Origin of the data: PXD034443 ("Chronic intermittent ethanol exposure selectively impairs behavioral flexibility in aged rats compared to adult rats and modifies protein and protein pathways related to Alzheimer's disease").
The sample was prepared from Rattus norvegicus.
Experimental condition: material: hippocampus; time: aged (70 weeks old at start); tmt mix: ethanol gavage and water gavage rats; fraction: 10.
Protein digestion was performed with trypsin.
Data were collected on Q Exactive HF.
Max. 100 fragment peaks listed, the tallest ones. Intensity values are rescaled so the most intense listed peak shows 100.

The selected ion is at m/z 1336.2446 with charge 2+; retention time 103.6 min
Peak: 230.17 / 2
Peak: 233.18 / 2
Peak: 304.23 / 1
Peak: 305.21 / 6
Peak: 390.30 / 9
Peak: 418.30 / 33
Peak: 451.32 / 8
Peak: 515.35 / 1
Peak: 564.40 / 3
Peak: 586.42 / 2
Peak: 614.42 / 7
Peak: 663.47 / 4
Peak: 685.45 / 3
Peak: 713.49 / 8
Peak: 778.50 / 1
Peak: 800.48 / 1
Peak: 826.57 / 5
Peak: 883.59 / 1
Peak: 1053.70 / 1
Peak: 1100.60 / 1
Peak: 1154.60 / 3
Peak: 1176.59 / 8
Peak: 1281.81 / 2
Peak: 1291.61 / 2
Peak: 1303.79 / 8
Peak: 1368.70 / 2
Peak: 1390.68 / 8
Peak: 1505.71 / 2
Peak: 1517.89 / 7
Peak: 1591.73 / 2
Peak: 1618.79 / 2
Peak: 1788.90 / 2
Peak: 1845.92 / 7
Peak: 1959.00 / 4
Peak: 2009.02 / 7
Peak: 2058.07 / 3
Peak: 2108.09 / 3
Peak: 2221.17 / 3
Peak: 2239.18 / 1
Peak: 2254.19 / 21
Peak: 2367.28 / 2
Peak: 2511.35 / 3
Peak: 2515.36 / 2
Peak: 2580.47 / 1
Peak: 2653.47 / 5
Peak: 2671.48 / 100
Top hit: [+304.2071]-LPVVIGGLLDVDC[+57.0215]SEDVIK[+304.2071] and a sodium ion in place of a proton (+21.982 Da), position not fixed by the fragments
Match confidence: highly likely
Protein match: Clathrin heavy chain 1 (Cltc, P11442) | Position in protein: 812-830 | Protein's organism: Rattus norvegicus
Annotation: 451.32 y1, 564.40 y2, 663.47 y3, 778.50 y4, 1154.60 y7, 1291.61 y8, 1390.68 y9, 1505.71 y10, 1618.79 y11, 1788.90 y13, 1845.92 y14, 1959.00 y15, 2058.07 y16, 2254.19 y18, 418.30 b1, 515.35 b2, 614.42 b3, 713.49 b4, 826.57 b5, 883.59 b6, 1053.70 b8, 1281.81 b10, 1517.89 b12, 2009.02 b16, 2108.09 b17, 2221.17 b18, 390.30 a1, 586.42 a3, 2671.48 precursor, 305.21 tag ion